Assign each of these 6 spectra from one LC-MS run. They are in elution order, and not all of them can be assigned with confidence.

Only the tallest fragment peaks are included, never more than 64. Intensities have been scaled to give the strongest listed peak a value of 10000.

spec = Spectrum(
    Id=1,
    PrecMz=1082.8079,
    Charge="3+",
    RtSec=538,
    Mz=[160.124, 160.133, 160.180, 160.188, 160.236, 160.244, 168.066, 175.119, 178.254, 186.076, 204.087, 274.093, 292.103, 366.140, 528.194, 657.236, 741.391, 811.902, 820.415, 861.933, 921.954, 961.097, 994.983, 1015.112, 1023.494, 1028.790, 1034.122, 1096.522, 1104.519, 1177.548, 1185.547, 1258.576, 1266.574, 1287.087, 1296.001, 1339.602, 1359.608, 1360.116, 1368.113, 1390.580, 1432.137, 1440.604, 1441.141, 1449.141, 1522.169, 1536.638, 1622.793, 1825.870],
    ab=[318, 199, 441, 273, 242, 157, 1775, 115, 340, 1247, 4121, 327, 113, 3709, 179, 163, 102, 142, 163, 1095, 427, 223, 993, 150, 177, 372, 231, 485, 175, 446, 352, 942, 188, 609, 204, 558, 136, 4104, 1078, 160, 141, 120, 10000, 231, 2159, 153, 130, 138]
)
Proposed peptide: no peptide assigned

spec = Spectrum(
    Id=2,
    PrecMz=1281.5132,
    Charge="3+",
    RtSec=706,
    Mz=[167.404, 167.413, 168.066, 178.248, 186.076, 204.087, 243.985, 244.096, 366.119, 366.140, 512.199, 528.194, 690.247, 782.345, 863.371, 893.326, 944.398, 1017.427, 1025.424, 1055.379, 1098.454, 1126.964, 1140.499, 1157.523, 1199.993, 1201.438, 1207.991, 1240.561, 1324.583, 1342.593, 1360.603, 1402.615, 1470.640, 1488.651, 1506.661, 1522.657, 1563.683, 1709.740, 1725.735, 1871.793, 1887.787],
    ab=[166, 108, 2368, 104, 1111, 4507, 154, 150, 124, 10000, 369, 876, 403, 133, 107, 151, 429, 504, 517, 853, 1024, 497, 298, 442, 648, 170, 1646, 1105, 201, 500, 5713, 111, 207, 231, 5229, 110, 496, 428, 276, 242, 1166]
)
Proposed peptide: not identified

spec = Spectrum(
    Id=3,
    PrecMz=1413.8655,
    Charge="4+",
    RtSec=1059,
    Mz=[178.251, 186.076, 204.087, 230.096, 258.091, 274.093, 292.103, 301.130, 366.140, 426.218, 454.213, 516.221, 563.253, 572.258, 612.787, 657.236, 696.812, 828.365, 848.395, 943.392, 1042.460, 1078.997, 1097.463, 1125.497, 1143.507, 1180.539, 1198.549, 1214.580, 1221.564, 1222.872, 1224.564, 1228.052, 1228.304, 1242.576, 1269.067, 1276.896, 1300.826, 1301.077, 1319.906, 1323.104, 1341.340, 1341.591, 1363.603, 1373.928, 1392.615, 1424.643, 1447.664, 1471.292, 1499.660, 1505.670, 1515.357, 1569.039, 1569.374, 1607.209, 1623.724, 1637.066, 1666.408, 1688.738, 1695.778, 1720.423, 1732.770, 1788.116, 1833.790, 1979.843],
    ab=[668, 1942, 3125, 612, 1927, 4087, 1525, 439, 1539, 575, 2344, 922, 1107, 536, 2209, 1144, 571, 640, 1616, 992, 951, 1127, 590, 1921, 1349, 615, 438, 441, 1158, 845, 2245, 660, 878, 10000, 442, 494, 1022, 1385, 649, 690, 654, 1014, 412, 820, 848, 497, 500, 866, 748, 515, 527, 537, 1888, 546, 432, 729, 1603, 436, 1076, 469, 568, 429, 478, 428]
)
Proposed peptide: no confident match

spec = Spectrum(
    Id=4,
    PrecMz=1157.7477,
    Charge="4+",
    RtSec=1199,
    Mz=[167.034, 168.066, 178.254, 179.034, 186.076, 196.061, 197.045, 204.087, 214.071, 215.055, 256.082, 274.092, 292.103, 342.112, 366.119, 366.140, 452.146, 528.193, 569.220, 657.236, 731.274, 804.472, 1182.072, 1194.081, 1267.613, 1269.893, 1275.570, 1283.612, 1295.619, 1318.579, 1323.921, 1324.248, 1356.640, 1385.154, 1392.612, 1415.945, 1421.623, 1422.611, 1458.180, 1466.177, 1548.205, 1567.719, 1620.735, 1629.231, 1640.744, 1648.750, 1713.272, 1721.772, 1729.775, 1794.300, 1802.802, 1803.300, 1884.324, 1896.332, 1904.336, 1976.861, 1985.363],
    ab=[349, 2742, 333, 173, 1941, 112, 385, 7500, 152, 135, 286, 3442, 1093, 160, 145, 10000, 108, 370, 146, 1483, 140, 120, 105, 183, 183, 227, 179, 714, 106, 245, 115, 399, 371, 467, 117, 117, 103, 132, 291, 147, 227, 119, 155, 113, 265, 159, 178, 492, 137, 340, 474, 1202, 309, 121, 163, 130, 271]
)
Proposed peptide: unidentified

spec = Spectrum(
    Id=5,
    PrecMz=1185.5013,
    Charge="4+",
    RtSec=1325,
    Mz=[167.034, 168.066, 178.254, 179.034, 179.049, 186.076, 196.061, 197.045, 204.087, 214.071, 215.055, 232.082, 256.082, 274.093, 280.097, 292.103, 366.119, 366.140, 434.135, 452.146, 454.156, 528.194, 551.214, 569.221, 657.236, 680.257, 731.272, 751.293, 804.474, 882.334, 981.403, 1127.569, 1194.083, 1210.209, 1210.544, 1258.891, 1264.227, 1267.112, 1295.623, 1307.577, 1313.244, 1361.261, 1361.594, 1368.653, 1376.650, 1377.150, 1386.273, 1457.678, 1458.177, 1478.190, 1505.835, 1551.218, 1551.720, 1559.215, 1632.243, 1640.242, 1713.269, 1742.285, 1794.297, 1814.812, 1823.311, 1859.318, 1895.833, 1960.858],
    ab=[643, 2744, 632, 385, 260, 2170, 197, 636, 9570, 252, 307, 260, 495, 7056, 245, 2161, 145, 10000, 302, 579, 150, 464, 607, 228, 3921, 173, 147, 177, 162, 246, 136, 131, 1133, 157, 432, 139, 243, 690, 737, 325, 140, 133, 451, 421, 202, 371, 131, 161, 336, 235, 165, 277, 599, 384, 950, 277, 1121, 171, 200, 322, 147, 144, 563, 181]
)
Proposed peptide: unknown

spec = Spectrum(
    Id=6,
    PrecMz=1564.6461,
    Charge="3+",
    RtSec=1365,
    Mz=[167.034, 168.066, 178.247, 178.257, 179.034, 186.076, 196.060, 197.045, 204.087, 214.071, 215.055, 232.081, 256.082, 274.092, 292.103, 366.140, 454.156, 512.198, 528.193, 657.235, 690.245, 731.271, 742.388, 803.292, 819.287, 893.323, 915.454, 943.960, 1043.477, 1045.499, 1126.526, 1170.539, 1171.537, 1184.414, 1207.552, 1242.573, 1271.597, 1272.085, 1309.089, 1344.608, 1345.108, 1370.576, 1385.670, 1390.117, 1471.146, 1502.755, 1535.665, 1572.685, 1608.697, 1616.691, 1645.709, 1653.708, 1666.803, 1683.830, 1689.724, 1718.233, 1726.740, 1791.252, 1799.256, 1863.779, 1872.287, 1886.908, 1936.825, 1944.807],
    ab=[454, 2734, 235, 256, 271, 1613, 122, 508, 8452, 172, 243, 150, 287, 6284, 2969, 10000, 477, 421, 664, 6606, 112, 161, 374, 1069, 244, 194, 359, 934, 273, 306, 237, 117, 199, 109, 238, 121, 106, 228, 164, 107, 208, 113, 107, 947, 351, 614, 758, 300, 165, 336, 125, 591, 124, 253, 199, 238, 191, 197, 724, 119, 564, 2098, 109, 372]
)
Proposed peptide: LAN(HexNAc5Hex6Fuc1NeuAc3)LTQGEDQYYLR at M+1
Certainty: 90%
Lower-ranked matches: none
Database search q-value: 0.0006
Peak assignments:
- 168.066: ox HexNAc-2H2O
- 186.076: ox HexNAc-H2O
- 204.087: ox HexNAc
- 274.092: ox NeuAc-H2O
- 292.103: ox NeuAc
- 366.140: ox HexHexNAc
- 512.198: ox HexHexNAcFuc
- 528.193: ox Hex2HexNAc
- 657.235: ox HexHexNAcNeuAc
- 742.388: y5
- 943.960: Y1++
- 1043.477: y8
- 1045.499: Y2++
- 1126.526: Y3++
- 1171.537: y9
- 1207.552: Y4++
- 1385.670: y11
- 1683.830: Y0
- 1886.908: Y1

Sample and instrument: Source species: Homo sapiens. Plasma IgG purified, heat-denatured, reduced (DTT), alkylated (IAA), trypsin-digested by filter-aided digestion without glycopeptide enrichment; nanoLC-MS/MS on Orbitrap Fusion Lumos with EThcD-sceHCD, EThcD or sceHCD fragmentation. Enzymatic digestion was performed using trypsin. Instrument: Orbitrap Fusion Lumos, HCD.